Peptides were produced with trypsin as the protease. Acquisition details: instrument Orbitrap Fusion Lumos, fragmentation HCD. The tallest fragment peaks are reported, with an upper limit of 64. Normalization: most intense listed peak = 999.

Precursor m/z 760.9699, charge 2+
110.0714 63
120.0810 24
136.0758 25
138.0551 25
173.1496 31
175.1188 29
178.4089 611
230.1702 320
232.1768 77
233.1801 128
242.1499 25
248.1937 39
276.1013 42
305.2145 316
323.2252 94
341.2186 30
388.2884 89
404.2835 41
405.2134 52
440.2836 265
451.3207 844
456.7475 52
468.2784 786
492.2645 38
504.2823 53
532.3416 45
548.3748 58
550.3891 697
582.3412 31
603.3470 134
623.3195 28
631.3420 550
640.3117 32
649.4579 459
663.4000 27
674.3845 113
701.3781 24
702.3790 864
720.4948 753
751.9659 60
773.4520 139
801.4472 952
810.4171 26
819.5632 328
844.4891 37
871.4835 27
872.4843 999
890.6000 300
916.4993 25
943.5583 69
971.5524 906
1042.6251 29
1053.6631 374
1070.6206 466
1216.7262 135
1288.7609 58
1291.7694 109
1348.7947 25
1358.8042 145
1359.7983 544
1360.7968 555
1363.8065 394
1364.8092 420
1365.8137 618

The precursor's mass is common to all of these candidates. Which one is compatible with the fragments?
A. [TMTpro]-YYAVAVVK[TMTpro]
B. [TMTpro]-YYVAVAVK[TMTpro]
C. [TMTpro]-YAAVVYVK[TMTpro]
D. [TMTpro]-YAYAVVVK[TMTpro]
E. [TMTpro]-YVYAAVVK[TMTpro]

Answer: A, [TMTpro]-YYAVAVVK[TMTpro]. b and y ions with a match: 14 for A, 10 for B, 6 for C, 10 for D and 10 for E.

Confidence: 99%
Identified fragments: 136.0758 is immonium Y | 242.1499 is internal AVA | 305.2145 is cleaved tag | 341.2186 is internal AVAV | 405.2134 is internal YAVA | 440.2836 is a1 | 451.3207 is y1 | 468.2784 is b1 | 550.3891 is y2 | 603.3470 is a2 | 631.3420 is b2 | 649.4579 is y3 | 674.3845 is a3 | 702.3790 is b3 | 720.4948 is y4 | 751.9659 is precursor-H2O++ | 773.4520 is a4 | 801.4472 is b4 | 819.5632 is y5 | 844.4891 is a5 | 872.4843 is b5 | 890.6000 is y6 | 943.5583 is a6 | 971.5524 is b6 | 1042.6251 is a7 | 1053.6631 is y7 | 1070.6206 is b7